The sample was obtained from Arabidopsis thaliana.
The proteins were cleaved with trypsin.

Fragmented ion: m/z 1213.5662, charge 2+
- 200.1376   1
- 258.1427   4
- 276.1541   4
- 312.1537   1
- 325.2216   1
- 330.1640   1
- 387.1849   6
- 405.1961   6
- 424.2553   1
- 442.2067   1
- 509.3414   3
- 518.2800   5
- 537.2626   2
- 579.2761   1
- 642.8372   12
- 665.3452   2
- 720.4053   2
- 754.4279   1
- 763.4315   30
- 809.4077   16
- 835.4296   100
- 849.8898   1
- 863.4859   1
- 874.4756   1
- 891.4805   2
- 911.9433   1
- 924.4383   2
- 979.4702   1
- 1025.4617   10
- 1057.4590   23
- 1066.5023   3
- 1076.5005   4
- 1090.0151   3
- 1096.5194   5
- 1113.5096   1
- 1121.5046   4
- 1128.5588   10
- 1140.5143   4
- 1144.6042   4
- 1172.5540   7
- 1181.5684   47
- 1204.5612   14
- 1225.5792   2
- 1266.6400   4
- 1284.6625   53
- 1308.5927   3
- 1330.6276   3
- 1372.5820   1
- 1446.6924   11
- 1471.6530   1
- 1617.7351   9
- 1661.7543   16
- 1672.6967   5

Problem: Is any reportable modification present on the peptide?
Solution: Yes, this peptide has oxidation on M10.

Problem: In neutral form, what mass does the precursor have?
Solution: That works out to 2425.118 Da: (m/z − 1.00728) × 2.

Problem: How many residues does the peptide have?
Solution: It has 21 residues.

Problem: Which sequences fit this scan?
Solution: IAKPVMNHYM(ox)EATDGSFIEEK
Match confidence: high, 99%

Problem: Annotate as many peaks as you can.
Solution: y2-H2O+ 258.14, y2+ 276.15, internal KPV 325.22, y3-H2O+ 387.18, y3+ 405.20, internal PVMN 442.21, b5+ 509.34, y4+ 518.28, y5+ 665.35, b7+ 754.43, y7+ 809.41, a8+ 863.49, b8+ 891.48, y8+ 924.44, y9+ 1025.46, y18++ 1057.46, y10+ 1096.52, y19++ 1121.50, b20++ 1140.51, p-CH4SO++ 1181.57, p-H2O++ 1204.56, y12-CH4SO+ 1308.59, b11+ 1330.63, y12+ 1372.58, y13-CH4SO+ 1471.65, b14+ 1617.74, y14+ 1672.70

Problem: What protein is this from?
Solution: Probable alpha,alpha-trehalose-phosphate synthase [UDP-forming] 11 (TPS11, Q9ZV48), residues 676 to 696 (not unique: other genes encoding it, 3).

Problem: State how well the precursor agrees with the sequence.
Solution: Expected m/z 1213.5720; deviation -4.8 ppm.

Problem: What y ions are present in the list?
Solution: y2, y3, y4, y5, y7, y8, y9, y10, y12, y14, y18 and y19.

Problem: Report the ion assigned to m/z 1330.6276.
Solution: That peak, m/z 1330.6276, is b11+: the first 11 residues (IAKPVMNHYME), charge 1+.